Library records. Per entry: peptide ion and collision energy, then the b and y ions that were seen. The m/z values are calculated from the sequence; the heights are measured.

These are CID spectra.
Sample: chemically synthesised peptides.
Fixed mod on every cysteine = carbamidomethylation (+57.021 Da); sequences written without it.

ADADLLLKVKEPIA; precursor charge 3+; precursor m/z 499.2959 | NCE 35
```text
187.07 ... 0.090 (b2)
258.11 ... 0.010 (b3)
300.19 ... 0.010 (y3)
392.75 ... 0.020 (y7(2+))
420.74 ... 0.020 (b8(2+))
429.23 ... 0.030 (y4)
449.29 ... 0.020 (y8(2+))
470.28 ... 0.050 (b9(2+))
486.22 ... 0.020 (b5)
562.38 ... 0.030 (y10(2+))
599.30 ... 0.030 (b6)
619.89 ... 0.150 (y11(2+))
647.37 ... 0.050 (b12(2+))
655.41 ... 0.690 (y12(2+))
656.40 ... 1.000 (y6)
703.92 ... 0.470 (b13(2+))
712.92 ... 0.360 (y13(2+))
```

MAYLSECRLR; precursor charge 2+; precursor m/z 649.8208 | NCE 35
```text
203.08 ... 0.079 (b2)
288.20 ... 0.090 (y2)
366.15 ... 0.674 (b3)
367.19 ... 0.135 (y5(2+))
410.71 ... 0.022 (y6(2+))
444.30 ... 0.045 (y3)
467.25 ... 0.146 (y7(2+))
479.23 ... 0.090 (b4)
506.22 ... 0.045 (b8(2+))
548.78 ... 0.169 (y8(2+))
562.77 ... 0.090 (b9(2+))
566.26 ... 0.056 (b5)
584.30 ... 0.259 (y9(2+))
604.33 ... 1.000 (y4)
695.31 ... 0.067 (b6)
733.38 ... 0.045 (y5)
820.41 ... 0.135 (y6)
933.49 ... 0.124 (y7)
1011.44 ... 0.360 (b8)
1096.56 ... 0.180 (y8)
1124.52 ... 0.247 (b9)
1167.59 ... 0.011 (y9)
```

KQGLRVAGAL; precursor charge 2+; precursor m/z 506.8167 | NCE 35
```text
203.14 ... 0.024 (y2)
257.16 ... 0.047 (b2)
260.16 ... 0.024 (y3)
377.24 ... 0.106 (b7(2+))
405.75 ... 0.059 (b8(2+))
427.27 ... 0.071 (b4)
441.27 ... 0.659 (b9(2+))
442.77 ... 0.082 (y9(2+))
583.37 ... 0.035 (b5)
586.37 ... 0.059 (y6)
682.44 ... 0.059 (b6)
699.45 ... 0.035 (y7)
753.47 ... 0.082 (b7)
756.47 ... 0.765 (y8)
810.49 ... 0.024 (b8)
881.53 ... 0.059 (b9)
884.53 ... 1.000 (y9)
```

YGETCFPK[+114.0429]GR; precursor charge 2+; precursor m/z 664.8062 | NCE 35
```text
221.09 ... 0.060 (b2)
232.14 ... 0.060 (y2)
350.13 ... 0.080 (b3)
439.72 ... 0.020 (y6(2+))
451.18 ... 0.070 (b4)
474.28 ... 0.050 (y3)
490.24 ... 0.080 (y7(2+))
549.24 ... 0.010 (b8(2+))
554.76 ... 0.040 (y8(2+))
571.33 ... 1.000 (y4)
577.75 ... 0.010 (b9(2+))
583.27 ... 0.110 (y9(2+))
611.21 ... 0.100 (b5)
718.40 ... 0.420 (y5)
758.28 ... 0.130 (b6)
878.43 ... 0.290 (y6)
979.48 ... 0.220 (y7)
1097.47 ... 0.080 (b8)
1108.52 ... 0.010 (y8)
1154.49 ... 0.030 (b9)
1165.54 ... 0.020 (y9)
```

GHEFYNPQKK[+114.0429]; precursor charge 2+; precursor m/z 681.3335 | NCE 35
```text
195.09 ... 0.060 (b2)
261.16 ... 0.250 (y1)
324.13 ... 0.260 (b3)
389.25 ... 0.220 (y2)
471.20 ... 0.180 (b4)
487.21 ... 0.010 (b8(2+))
517.31 ... 0.050 (y3)
551.26 ... 0.020 (b9(2+))
584.29 ... 0.030 (y8(2+))
614.36 ... 1.000 (y4)
634.26 ... 0.350 (b5)
652.82 ... 0.280 (y9(2+))
728.40 ... 0.400 (y5)
748.30 ... 0.690 (b6)
845.36 ... 0.040 (b7)
891.47 ... 0.330 (y6)
973.42 ... 0.190 (b8)
1038.54 ... 0.450 (y7)
1101.51 ... 0.280 (b9)
1167.58 ... 0.430 (y8)
```

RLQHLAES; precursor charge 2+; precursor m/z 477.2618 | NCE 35
```text
235.09 ... 0.020 (y2)
268.16 ... 0.020 (b4(2+))
270.19 ... 0.020 (b2)
306.13 ... 0.030 (y3)
324.70 ... 0.150 (b5(2+))
360.22 ... 0.290 (b6(2+))
398.25 ... 0.100 (b3)
399.21 ... 0.040 (y7(2+))
419.21 ... 0.060 (y4)
424.74 ... 1.000 (b7(2+))
535.31 ... 0.160 (b4)
556.27 ... 0.030 (y5)
648.39 ... 0.180 (b5)
719.43 ... 0.160 (b6)
```

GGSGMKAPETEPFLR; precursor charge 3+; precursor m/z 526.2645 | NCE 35
```text
175.12 ... 0.060 (y1)
218.14 ... 0.010 (y3(2+))
259.62 ... 0.010 (b6(2+))
266.67 ... 0.270 (y4(2+))
288.20 ... 0.050 (y2)
295.14 ... 0.050 (b7(2+))
331.19 ... 0.020 (y5(2+))
343.67 ... 0.050 (b8(2+))
381.71 ... 0.160 (y6(2+))
390.14 ... 0.060 (b5)
408.19 ... 0.150 (b9(2+))
435.27 ... 0.090 (y3)
446.23 ... 0.030 (y7(2+))
458.71 ... 0.210 (b10(2+))
494.76 ... 0.740 (y8(2+))
518.24 ... 0.370 (b6)
530.28 ... 0.020 (y9(2+))
532.32 ... 1.000 (y4)
571.76 ... 0.050 (b12(2+))
589.28 ... 0.920 (b7)
594.32 ... 0.040 (y10(2+))
645.30 ... 0.070 (b13(2+))
659.84 ... 0.050 (y11(2+))
661.37 ... 0.160 (y5)
686.33 ... 0.030 (b8)
701.84 ... 0.070 (b14(2+))
731.87 ... 0.270 (y13(2+))
760.38 ... 0.030 (y14(2+))
762.41 ... 0.160 (y6)
815.37 ... 0.130 (b9)
891.46 ... 0.020 (y7)
916.42 ... 0.040 (b10)
988.51 ... 0.010 (y8)
1045.46 ... 0.070 (b11)
```

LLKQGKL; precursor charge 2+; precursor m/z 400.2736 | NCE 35
```text
132.10 ... 0.040 (y1)
227.18 ... 0.270 (b2)
242.17 ... 0.020 (b4(2+))
260.20 ... 0.020 (y2)
287.19 ... 0.200 (y5(2+))
317.22 ... 0.070 (y3)
334.73 ... 0.330 (b6(2+))
343.73 ... 0.480 (y6(2+))
355.27 ... 0.020 (b3)
445.28 ... 0.150 (y4)
483.33 ... 0.060 (b4)
540.35 ... 0.030 (b5)
573.37 ... 1.000 (y5)
668.45 ... 0.100 (b6)
686.46 ... 0.220 (y6)
```

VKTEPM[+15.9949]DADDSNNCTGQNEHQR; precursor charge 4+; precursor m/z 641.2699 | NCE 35
```text
228.17 ... 0.050 (b2)
290.14 ... 0.030 (y7(3+))
303.18 ... 0.020 (y2)
329.22 ... 0.020 (b3)
342.16 ... 0.020 (y5(2+))
351.68 ... 0.070 (b6(2+))
377.16 ... 0.020 (y9(3+))
409.19 ... 0.110 (b7(2+))
415.18 ... 0.030 (y10(3+))
434.70 ... 0.060 (y7(2+))
440.24 ... 0.070 (y3)
444.71 ... 0.220 (b8(2+))
453.19 ... 0.040 (y11(3+))
458.26 ... 0.170 (b4)
482.20 ... 0.080 (y12(3+))
485.23 ... 0.110 (y8(2+))
502.22 ... 0.170 (b9(2+))
520.55 ... 0.070 (y13(3+))
555.31 ... 0.020 (b5)
558.89 ... 0.040 (y14(3+))
559.74 ... 0.140 (b10(2+))
565.24 ... 0.190 (y9(2+))
569.28 ... 0.010 (y4)
582.57 ... 0.050 (y15(3+))
603.25 ... 0.090 (b11(2+))
620.91 ... 0.160 (y16(3+))
622.27 ... 0.340 (y10(2+))
660.27 ... 0.050 (b12(2+))
669.92 ... 0.030 (y17(3+))
679.29 ... 0.250 (y11(2+))
702.35 ... 0.680 (b6)
717.30 ... 0.060 (b13(2+))
722.80 ... 0.320 (y12(2+))
778.97 ... 0.150 (y20(3+))
780.32 ... 0.450 (y13(2+))
797.31 ... 0.040 (b14(2+))
817.38 ... 0.100 (b7)
821.67 ... 0.110 (y21(3+))
837.83 ... 1.000 (y14(2+))
873.35 ... 0.110 (y15(2+))
888.41 ... 0.050 (b8)
930.86 ... 0.230 (y16(2+))
1003.44 ... 0.040 (b9)
1004.38 ... 0.030 (y17(2+))
1052.91 ... 0.040 (y18(2+))
1118.47 ... 0.040 (b10)
1205.50 ... 0.010 (b11)
```

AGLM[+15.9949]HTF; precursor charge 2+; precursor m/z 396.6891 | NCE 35
```text
129.07 ... 0.170 (b2)
166.09 ... 0.580 (y1)
242.15 ... 0.170 (b3)
263.63 ... 0.030 (b5(2+))
267.13 ... 0.260 (y2)
276.12 ... 0.060 (y4(2+))
314.15 ... 0.160 (b6(2+))
332.66 ... 1.000 (y5(2+))
361.17 ... 0.620 (y6(2+))
389.19 ... 0.090 (b4)
404.19 ... 0.120 (y3)
526.24 ... 0.220 (b5)
551.23 ... 0.870 (y4)
627.29 ... 0.410 (b6)
664.31 ... 0.350 (y5)
721.33 ... 0.430 (y6)
```